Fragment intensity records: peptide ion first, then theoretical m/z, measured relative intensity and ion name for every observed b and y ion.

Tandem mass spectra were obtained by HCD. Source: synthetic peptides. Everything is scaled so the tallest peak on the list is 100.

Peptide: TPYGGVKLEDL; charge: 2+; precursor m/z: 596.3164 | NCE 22
BEGIN PEAKS
132.102  12 [y1]
199.108  32 [b2]
247.129  34 [y2]
362.171  21 [b3]
376.171  5 [y3]
408.734  2 [b8^2+]
419.193  12 [b4]
473.256  18 [b9^2+]
476.214  3 [b5]
489.255  5 [y4]
497.266  54 [y9^2+]
530.769  79 [b10^2+]
545.793  100 [y10^2+]
575.282  11 [b6]
617.350  12 [y5]
703.377  9 [b7]
716.419  5 [y6]
773.440  17 [y7]
816.461  11 [b8]
830.462  50 [y8]
945.504  27 [b9]
993.525  49 [y9]
1060.531  9 [b10]
1090.578  3 [y10]
END PEAKS

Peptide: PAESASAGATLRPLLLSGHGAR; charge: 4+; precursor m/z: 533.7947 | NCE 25
BEGIN PEAKS
169.097  100 [b2]
175.119  5 [y1]
220.622  13 [y4^2+]
249.133  14 [y5^2+]
292.649  34 [y6^2+]
298.140  48 [b3]
303.178  21 [y3]
349.191  22 [y7^2+]
385.172  16 [b4]
440.236  16 [y4]
456.209  11 [b5]
464.281  6 [y13^3+]
487.960  6 [y14^3+]
497.258  30 [y5]
506.967  31 [y15^3+]
530.646  37 [y16^3+]
543.241  7 [b6]
556.788  13 [b12^2+]
559.657  75 [y17^3+]
583.336  41 [y18^3+]
584.290  56 [y6]
588.852  8 [y11^2+]
610.667  15 [b19^3+]
612.346  90 [y19^3+]
645.394  15 [y12^2+]
655.361  98 [y20^3+]
661.857  39 [b14^2+]
679.040  73 [y21^3+]
695.917  39 [y13^2+]
697.374  18 [y7]
718.399  46 [b15^2+]
731.436  17 [y14^2+]
759.947  94 [y15^2+]
774.941  10 [b16^2+]
795.465  36 [y16^2+]
838.981  36 [y17^2+]
874.500  15 [y18^2+]
918.016  20 [y19^2+]
END PEAKS

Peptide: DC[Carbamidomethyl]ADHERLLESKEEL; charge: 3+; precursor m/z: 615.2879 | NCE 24
BEGIN PEAKS
132.102  26 [y1]
276.065  28 [b2]
442.669  11 [b7^2+]
462.129  10 [b4]
499.211  19 [b8^2+]
555.753  24 [b9^2+]
558.817  24 [y9^2+]
605.314  17 [y5]
620.275  31 [b10^2+]
623.338  18 [y10^2+]
663.791  17 [b11^2+]
691.867  37 [y11^2+]
727.838  27 [b12^2+]
734.357  15 [y6]
749.381  40 [y12^2+]
784.899  100 [y13^2+]
792.360  20 [b13^2+]
856.881  15 [b14^2+]
END PEAKS

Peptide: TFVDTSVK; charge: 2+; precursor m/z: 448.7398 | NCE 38
BEGIN PEAKS
147.113  98 [y1]
246.181  38 [y2]
249.123  39 [b2]
333.213  30 [y3]
434.261  54 [y4]
549.288  57 [y5]
648.356  100 [y6]
END PEAKS

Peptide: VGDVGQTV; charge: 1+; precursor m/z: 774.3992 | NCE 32
BEGIN PEAKS
118.086  7 [y1]
157.097  7 [b2]
219.134  23 [y2]
272.124  100 [b3]
347.193  9 [y3]
371.193  23 [b4]
404.214  4 [y4]
428.214  15 [b5]
503.282  4 [y5]
556.273  23 [b6]
618.309  1 [y6]
657.320  13 [b7]
675.331  2 [y7]
END PEAKS

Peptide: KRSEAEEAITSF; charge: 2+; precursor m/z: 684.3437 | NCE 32
BEGIN PEAKS
166.086  45 [y1]
253.118  71 [y2]
285.203  2 [b2]
351.182  4 [b6^2+]
354.166  22 [y3]
372.235  1 [b3]
415.704  14 [b7^2+]
451.222  92 [b8^2+]
467.250  2 [y4]
501.278  6 [b4]
507.764  31 [b9^2+]
558.288  21 [b10^2+]
572.315  7 [b5]
601.804  14 [b11^2+]
701.358  18 [b6]
830.400  31 [b7]
901.437  100 [b8]
1014.521  85 [b9]
1115.569  20 [b10]
1202.601  4 [b11]
1239.585  1 [y11]
END PEAKS

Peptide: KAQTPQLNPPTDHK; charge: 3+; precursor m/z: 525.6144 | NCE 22
BEGIN PEAKS
147.113  3 [y1]
200.103  1 [y3^2+]
200.139  3 [b2]
263.653  1 [b5^2+]
284.172  8 [y2]
327.682  21 [b6^2+]
328.198  11 [b3]
347.680  71 [y6^2+]
384.224  19 [b7^2+]
404.701  20 [y7^2+]
429.246  16 [b4]
441.246  27 [b8^2+]
461.243  7 [y8^2+]
489.772  4 [b9^2+]
500.246  2 [y4]
573.799  8 [y10^2+]
597.299  21 [y5]
624.323  5 [y11^2+]
646.336  1 [b12^2+]
654.357  57 [b6]
688.352  5 [y12^2+]
694.352  100 [y6]
714.865  2 [b13^2+]
723.870  9 [y13^2+]
767.441  29 [b7]
808.395  19 [y7]
881.484  28 [b8]
921.479  5 [y8]
END PEAKS

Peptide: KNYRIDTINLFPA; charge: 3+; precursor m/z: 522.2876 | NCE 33
BEGIN PEAKS
136.074  1 [imm. Y]
187.108  100 [y2]
243.145  1 [b2]
334.176  2 [y3]
395.714  1 [b6^2+]
446.238  2 [b7^2+]
502.780  7 [b8^2+]
559.801  43 [b9^2+]
562.310  2 [b4]
616.343  19 [b10^2+]
675.394  1 [b5]
689.878  4 [b11^2+]
790.421  2 [b6]
891.468  2 [b7]
1004.552  4 [b8]
1118.595  11 [b9]
1231.679  6 [b10]
END PEAKS

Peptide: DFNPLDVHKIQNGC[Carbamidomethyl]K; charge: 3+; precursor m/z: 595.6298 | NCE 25
BEGIN PEAKS
147.113  4 [y1]
263.103  20 [b2]
307.143  1 [y2]
364.165  1 [y3]
377.146  8 [b3]
424.226  1 [y7^2+]
478.208  1 [y4]
492.756  3 [y8^2+]
542.290  4 [y9^2+]
599.803  6 [y10^2+]
606.266  3 [y5]
656.346  6 [y11^2+]
704.872  100 [y12^2+]
719.350  3 [y6]
739.873  1 [b13^2+]
761.893  54 [y13^2+]
801.378  1 [b7]
835.428  1 [y14^2+]
847.445  2 [y7]
984.504  3 [y8]
1198.600  1 [y10]
END PEAKS

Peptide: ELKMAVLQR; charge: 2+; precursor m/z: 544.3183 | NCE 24
BEGIN PEAKS
175.119  10 [y1]
243.134  8 [b2]
303.178  7 [y2]
371.229  8 [b3]
416.262  29 [y3]
423.255  85 [y7^2+]
479.797  49 [y8^2+]
502.269  20 [b4]
515.330  29 [y4]
573.307  8 [b5]
586.367  74 [y5]
672.375  5 [b6]
717.408  100 [y6]
785.459  1 [b7]
845.503  26 [y7]
913.518  1 [b8]
END PEAKS